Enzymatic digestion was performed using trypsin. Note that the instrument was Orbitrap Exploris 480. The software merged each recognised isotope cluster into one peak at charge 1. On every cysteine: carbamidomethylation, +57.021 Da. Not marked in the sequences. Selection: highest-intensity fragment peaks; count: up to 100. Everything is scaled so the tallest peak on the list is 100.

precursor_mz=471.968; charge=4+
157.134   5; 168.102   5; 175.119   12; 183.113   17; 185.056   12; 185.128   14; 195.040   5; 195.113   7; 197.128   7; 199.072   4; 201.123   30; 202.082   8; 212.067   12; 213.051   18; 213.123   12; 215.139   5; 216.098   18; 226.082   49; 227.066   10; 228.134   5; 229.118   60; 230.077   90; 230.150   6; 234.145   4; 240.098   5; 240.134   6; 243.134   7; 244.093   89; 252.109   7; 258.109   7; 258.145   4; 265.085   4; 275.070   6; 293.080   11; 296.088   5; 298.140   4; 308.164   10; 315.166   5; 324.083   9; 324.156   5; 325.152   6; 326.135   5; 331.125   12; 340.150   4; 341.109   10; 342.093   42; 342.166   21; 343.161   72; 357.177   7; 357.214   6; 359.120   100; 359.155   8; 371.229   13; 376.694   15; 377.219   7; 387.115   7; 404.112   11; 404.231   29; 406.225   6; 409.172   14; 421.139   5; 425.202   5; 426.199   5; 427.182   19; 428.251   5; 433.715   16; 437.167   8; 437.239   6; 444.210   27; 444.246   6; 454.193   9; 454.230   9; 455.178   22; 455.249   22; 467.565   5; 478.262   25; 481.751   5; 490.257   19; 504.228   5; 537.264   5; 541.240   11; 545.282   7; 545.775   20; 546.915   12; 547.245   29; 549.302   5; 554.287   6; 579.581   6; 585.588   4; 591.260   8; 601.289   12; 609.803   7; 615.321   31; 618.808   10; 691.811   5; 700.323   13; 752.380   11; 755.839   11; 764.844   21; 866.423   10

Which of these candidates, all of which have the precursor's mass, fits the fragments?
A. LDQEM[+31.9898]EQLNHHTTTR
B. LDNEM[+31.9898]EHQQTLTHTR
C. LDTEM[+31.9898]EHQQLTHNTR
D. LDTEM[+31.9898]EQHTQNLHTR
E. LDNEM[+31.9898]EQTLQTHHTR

Choice A (LDQEM[+31.9898]EQLNHHTTTR). Tally of matched b and y ions: 17 for A, 4 for B, 3 for C, 3 for D and 4 for E.

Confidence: 90%
Explained peaks: y1 175.119, a2 201.123, b2 229.118, y5++ 308.164, b3-NH3 340.150, b3 357.177, y6++ 376.694, y3 377.219, internal QEM[+31.9898] 421.139, y7-NH3++ 425.202, y7++ 433.715, y4 478.262, y8++ 490.257, y9-H2O++ 545.282, y9-NH3++ 545.775, y9++ 554.287, y14+++ 591.260, y10-H2O++ 609.803, y5 615.321, y10++ 618.808, y11-NH3++ 691.811, y11++ 700.323, y6 752.380, y12-H2O++ 755.839, y12++ 764.844, y7 866.423